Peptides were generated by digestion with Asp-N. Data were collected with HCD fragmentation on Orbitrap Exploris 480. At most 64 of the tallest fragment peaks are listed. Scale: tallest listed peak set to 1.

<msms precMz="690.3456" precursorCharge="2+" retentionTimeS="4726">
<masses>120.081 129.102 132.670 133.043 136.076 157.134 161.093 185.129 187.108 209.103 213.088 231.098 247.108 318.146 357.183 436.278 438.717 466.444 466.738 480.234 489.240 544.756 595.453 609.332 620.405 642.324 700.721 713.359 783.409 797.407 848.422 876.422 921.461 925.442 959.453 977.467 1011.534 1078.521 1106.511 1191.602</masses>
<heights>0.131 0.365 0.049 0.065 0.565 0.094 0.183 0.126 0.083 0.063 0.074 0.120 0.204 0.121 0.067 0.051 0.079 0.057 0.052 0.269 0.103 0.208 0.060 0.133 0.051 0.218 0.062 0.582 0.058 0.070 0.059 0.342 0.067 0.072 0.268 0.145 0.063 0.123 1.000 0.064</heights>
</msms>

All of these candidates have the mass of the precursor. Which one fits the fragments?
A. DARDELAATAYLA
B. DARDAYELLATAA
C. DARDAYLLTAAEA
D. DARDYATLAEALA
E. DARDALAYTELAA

E fits best. Match counts for b and y ions: 1 for A, 1 for B, 0 for C, 3 for D and 9 for E.

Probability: 99%
Annotation: Imm-Y = 136.076; int. AL-CO = 157.134; y2 = 161.093; int. AL = 185.129; int. TE-H2O = 213.088; int. TE = 231.098; b7(2+) = 357.183; b8(2+) = 438.717; b9-H2O(2+) = 480.234; b9(2+) = 489.240; b10-H2O(2+) = 544.756; b6 = 642.324; b7 = 713.359; a8 = 848.422; b8 = 876.422; b9-H2O = 959.453; b9 = 977.467; a10 = 1078.521; b10 = 1106.511